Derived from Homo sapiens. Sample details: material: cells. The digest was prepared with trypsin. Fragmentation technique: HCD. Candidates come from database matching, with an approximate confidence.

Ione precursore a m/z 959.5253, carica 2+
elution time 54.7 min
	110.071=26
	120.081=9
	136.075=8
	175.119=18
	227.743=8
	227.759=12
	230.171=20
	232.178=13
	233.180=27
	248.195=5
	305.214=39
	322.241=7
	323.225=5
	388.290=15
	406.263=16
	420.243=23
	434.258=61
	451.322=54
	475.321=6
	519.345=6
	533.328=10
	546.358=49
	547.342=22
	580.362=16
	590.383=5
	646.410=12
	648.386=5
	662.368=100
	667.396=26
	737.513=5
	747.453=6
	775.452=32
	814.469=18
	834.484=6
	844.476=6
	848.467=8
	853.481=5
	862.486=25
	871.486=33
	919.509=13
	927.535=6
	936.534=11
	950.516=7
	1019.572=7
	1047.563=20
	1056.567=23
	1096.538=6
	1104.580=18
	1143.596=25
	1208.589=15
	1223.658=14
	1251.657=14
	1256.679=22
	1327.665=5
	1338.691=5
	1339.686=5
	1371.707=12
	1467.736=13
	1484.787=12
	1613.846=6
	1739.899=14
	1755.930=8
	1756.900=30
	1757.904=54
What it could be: {"(+304.21)-ELDLSGQGFSEK(+304.21)": 0.99}
PTMs: a TMTpro tag on the N-terminus and a TMTpro tag on K12 | Cleavages seen: 11 of 11 | Protein's organism: Homo sapiens | Stretches of unproven order: none
Peak identities:
immonium F 120.081
tag ion 305.214
a1 406.263
b1 434.258
y1 451.322
a2 519.345
b2 547.342
y2 580.362
b3 662.368
y3 667.396
b4 775.452
y4 814.469
b5-H2O 844.476
y5-H2O 853.481
b5 862.486
y5 871.486
b6 919.509
p-H2O++ 950.516
a7 1019.572
b7 1047.563
y7 1056.567
b8 1104.580
y8 1143.596
a9 1223.658
b9 1251.657
y9 1256.679
b10 1338.691
b10 13C 1339.686
y10 1371.707
b11 1467.736
y11 1484.787